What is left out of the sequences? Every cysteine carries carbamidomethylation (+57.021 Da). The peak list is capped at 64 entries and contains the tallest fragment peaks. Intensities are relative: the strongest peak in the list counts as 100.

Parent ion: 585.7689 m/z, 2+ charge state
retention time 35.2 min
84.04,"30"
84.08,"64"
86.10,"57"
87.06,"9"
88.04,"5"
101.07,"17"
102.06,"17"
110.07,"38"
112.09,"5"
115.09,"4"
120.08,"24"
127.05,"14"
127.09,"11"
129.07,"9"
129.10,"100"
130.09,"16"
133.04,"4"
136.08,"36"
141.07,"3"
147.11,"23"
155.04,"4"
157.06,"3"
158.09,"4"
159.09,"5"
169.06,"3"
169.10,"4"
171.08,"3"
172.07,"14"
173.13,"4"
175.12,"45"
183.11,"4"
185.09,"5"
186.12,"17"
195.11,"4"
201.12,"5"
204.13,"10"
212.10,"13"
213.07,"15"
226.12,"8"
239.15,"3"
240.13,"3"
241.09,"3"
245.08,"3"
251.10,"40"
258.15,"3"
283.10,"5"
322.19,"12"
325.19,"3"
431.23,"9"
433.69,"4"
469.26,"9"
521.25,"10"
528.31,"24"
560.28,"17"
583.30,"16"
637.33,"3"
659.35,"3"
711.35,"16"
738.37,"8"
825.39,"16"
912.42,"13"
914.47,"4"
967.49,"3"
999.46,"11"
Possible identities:
1) GNSSNQNFFR (prob. 99%)
Formula: C49H71N17O17 | Cleavages seen: 8 of 9 | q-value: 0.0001 | From protein: General vesicular transport factor p115 (DPMN_035638, A0A9D4M7N3) | Location: 242-251 | Organism: Dreissena polymorpha | Order taken from the database: G1-N2
Fragment annotation: y_1 (175.12); y_2 (322.19); y_3 (469.26); y_4 (583.30); y_5 (711.35); y_6 (825.39); y_7 (912.42); y_8 (999.46); b_2 (172.07); y_1-NH3 (158.09); b_2-NH3 (155.04); b_3-H2O (241.09); immonium Q-NH3 (84.04); immonium N (87.06); immonium Q (101.07); immonium R-NH3 (112.09); immonium F (120.08)

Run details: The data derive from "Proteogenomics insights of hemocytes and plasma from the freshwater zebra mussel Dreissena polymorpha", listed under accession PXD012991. The material is from Dreissena polymorpha. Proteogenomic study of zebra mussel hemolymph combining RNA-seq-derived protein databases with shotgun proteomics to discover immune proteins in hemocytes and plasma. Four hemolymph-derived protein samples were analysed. Enzymatic digestion was performed using trypsin. MS used: Q Exactive.